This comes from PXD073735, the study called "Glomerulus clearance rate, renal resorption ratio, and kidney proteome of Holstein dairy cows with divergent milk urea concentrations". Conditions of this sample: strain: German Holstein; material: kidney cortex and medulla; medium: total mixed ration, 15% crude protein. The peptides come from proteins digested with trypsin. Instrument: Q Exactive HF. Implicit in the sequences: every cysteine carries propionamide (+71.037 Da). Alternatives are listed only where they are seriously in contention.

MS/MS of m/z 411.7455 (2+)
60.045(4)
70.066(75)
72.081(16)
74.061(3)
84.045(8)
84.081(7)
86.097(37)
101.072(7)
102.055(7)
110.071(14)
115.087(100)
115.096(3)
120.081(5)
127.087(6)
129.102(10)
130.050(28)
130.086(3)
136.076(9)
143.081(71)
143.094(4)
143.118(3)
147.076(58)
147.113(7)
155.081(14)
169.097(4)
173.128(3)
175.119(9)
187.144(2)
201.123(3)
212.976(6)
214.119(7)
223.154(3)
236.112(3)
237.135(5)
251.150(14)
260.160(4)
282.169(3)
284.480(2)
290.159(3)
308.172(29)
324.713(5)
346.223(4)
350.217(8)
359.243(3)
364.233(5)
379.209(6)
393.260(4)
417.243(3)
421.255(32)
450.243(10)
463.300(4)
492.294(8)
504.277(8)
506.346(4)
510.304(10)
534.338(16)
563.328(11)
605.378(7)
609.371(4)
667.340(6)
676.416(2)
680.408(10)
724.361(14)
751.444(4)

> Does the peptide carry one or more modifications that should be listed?
No modifications to list.

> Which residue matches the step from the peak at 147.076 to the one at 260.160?
The residue mass of leucine or isoleucine (L/I) is 113.084, which matches the gap of 113.084.

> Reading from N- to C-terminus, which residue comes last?
Glutamine, i.e. Q.

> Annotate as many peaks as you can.
y1+ +Q = 147.076, y2+ +L = 260.160, y4+ +HL = 510.304, y5+ +V = 609.371, y6+ +A = 680.408, y7+ +A = 751.444, b2+ +AA = 143.081, b3+ +A = 214.119, b5+ +VH = 450.243, b6+ +L = 563.328, b6++ = 282.169, b7+ +L = 676.416, y1-NH3+ = 130.050, y4-H2O+ = 492.294, a2+ = 115.087, internal HL-CO = 223.154, internal VH = 237.135, internal HL = 251.150, internal AVH = 308.172, internal VHL = 350.217, internal HLL = 364.233, internal AAVH = 379.209, internal AVHL = 421.255, internal VHLL = 463.300, imm. V = 72.081, imm. Q-NH3 = 84.045, imm. L/I = 86.097, imm. Q = 101.072, imm. H = 110.071

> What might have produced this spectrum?
AAAVHLLQ
Match confidence: 99%

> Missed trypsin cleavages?
None were missed.

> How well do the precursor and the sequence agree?
The theoretical value, m/z 411.7452, yields a relative error of +0.6 ppm.

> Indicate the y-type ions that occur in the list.
y1, y2, y4, y5, y6 and y7.